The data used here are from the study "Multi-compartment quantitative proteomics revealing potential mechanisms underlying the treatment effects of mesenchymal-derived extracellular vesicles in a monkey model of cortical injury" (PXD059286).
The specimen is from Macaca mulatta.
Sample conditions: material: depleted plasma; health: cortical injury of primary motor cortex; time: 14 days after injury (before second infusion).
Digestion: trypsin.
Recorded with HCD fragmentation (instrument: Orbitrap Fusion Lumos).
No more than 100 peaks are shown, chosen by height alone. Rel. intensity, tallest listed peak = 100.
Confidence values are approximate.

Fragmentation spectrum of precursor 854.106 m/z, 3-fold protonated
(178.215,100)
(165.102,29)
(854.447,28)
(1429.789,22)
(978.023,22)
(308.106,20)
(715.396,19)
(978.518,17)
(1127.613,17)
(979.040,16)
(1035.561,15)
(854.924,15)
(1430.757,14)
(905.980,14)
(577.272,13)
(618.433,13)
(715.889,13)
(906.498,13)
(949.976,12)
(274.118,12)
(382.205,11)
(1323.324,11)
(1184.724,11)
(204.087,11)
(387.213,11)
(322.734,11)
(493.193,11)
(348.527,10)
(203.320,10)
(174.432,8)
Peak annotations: 1429.789 -> y(13), 715.396 -> y(13)^2, 905.980 -> y(17)^2, 978.023 -> y(19)^2 +GS, 308.106 -> b(2) +FC(+57.02), 493.193 -> b(4) +GQ, 978.518 -> y(19)^2+i
Ranked matches: {"FC(+57.02)GQLGSPLGNPPGKKEFLSQGNK": "tentative"}
Neutral mass: 2559.296 Da